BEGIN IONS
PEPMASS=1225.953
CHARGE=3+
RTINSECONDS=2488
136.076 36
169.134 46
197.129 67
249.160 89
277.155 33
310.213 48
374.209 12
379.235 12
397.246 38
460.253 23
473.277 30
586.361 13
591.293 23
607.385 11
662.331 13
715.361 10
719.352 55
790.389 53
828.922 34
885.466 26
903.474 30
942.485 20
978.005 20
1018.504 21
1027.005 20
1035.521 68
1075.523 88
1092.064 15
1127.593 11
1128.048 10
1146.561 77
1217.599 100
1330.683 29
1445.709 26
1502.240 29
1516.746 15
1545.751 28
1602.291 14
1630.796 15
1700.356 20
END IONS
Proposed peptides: {"YIPVISPIGVDHQGNDLNLNADIAAGDIAGAMNAQK": "99%"}
Mods: none; Formula: C159H255N45O53S; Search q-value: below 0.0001; From protein: Acetylglutamate kinase (argB, Q6M154); Location: 171-206; Protein's organism: Methanococcus maripaludis
Peak identities:
imm(Y)	136.076
int. PV-CO	169.134
int. PV	197.129
a2	249.160
b2	277.155
int. IPV	310.213
b3	374.209
int. PVIS	397.246
y4	460.253
b4	473.277
b5	586.361
y5	591.293
int. PVISPI	607.385
y6	662.331
y7	719.352
y8	790.389
y9	903.474
y10	1018.504
y11	1075.523
y12	1146.561
y13	1217.599
y14	1330.683
y15	1445.709
y30^2	1502.240
y16	1516.746
y31^2	1545.751
y32^2	1602.291
y17	1630.796
y34^2	1700.356

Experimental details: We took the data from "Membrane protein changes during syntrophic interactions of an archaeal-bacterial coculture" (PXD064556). Species in the dataset: Nitratidesulfovibrio vulgaris str. Hildenborough and Methanococcus maripaludis S2. The sample: treatment: monoculture; material: whole cells; medium: CCMA medium, anaerobic, 37 °C; time: stationary phase. The protease used was trypsin. The mass spectrometer used was Orbitrap Exploris 480, with HCD as the fragmentation method.